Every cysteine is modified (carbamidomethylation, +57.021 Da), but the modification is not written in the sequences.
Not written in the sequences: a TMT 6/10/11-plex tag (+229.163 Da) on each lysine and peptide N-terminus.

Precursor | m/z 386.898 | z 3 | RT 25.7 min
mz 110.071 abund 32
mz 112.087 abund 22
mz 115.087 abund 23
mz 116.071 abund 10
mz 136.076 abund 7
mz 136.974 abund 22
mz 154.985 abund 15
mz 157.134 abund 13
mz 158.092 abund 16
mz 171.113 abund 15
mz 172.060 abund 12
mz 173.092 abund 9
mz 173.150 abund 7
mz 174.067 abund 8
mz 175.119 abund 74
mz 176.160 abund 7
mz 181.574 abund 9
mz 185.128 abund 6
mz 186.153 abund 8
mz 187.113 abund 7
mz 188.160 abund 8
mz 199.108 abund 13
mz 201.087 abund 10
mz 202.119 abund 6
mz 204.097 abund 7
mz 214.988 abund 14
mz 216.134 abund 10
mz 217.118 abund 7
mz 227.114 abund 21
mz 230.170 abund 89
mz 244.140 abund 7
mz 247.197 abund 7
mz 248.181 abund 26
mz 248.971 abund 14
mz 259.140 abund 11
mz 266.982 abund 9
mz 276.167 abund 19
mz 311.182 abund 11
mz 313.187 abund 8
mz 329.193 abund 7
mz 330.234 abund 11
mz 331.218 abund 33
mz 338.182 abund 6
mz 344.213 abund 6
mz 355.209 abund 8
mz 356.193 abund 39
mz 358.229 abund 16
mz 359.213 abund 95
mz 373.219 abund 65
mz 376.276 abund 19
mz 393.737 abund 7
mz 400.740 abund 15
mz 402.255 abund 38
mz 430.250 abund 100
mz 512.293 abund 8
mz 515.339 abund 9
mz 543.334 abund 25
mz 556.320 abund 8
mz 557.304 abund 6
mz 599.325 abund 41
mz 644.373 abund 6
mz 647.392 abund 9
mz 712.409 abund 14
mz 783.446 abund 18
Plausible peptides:
1. EALSRPTR [99%]
Elemental formula: C46[13C]4H88N15[15N]O15 | Explained intensity: 66% | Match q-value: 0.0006 | Source protein: Alpha-1-syntrophin (Snta1, Q61234) | Protein positions: 326-333 | Taxon: Mus musculus | Observed mass: 1157.672 Da
What each peak is:
mz 110.071 abund 32 = unknown
mz 112.087 abund 22 = imm(R-NH3)
mz 115.087 abund 23 = unknown
mz 116.071 abund 10 = unknown
mz 136.076 abund 7 = unknown
mz 136.974 abund 22 = unknown
mz 154.985 abund 15 = unknown
mz 157.134 abund 13 = internal-AL-CO
mz 158.092 abund 16 = y1-NH3
mz 171.113 abund 15 = internal-PT-CO
mz 172.060 abund 12 = unknown
mz 173.092 abund 9 = unknown
mz 173.150 abund 7 = unknown
mz 174.067 abund 8 = unknown
mz 175.119 abund 74 = y1
mz 176.160 abund 7 = unknown
mz 181.574 abund 9 = unknown
mz 185.128 abund 6 = internal-AL
mz 186.153 abund 8 = unknown
mz 187.113 abund 7 = y3++
mz 188.160 abund 8 = unknown
mz 199.108 abund 13 = internal-PT
mz 201.087 abund 10 = unknown
mz 202.119 abund 6 = unknown
mz 204.097 abund 7 = unknown
mz 214.988 abund 14 = unknown
mz 216.134 abund 10 = unknown
mz 217.118 abund 7 = unknown
mz 227.114 abund 21 = unknown
mz 230.170 abund 89 = whole tag
mz 244.140 abund 7 = internal-SR
mz 247.197 abund 7 = unknown
mz 248.181 abund 26 = unknown
mz 248.971 abund 14 = unknown
mz 259.140 abund 11 = y2-NH3
mz 266.982 abund 9 = unknown
mz 276.167 abund 19 = y2
mz 311.182 abund 11 = unknown
mz 313.187 abund 8 = unknown
mz 329.193 abund 7 = unknown
mz 330.234 abund 11 = unknown
mz 331.218 abund 33 = a1
mz 338.182 abund 6 = unknown
mz 344.213 abund 6 = unknown
mz 355.209 abund 8 = y3-H2O
mz 356.193 abund 39 = y3-NH3
mz 358.229 abund 16 = unknown
mz 359.213 abund 95 = b1
mz 373.219 abund 65 = y3
mz 376.276 abund 19 = unknown
mz 393.737 abund 7 = b5++
mz 400.740 abund 15 = y7++
mz 402.255 abund 38 = a2
mz 430.250 abund 100 = b2
mz 512.293 abund 8 = y4-NH3
mz 515.339 abund 9 = a3
mz 543.334 abund 25 = b3
mz 556.320 abund 8 = unknown
mz 557.304 abund 6 = unknown
mz 599.325 abund 41 = y5-NH3
mz 644.373 abund 6 = unknown
mz 647.392 abund 9 = unknown
mz 712.409 abund 14 = y6-NH3
mz 783.446 abund 18 = y7-NH3

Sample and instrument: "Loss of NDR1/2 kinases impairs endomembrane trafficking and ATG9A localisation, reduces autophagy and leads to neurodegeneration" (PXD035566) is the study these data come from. This sample is of Mus musculus origin. Experimental condition: strain: C57BL/6J background; material: hippocampus; time: postnatal day 20; extract: total proteome (phospho-enrichment flow-through), high-pH reversed-phase fraction; tmt mix: 5 control and 5 Ndr1/2 double knockout hippocampi; fraction: high-pH fraction 4. Proteolytic enzyme: trypsin. Instrument and fragmentation method: Orbitrap Eclipse, HCD.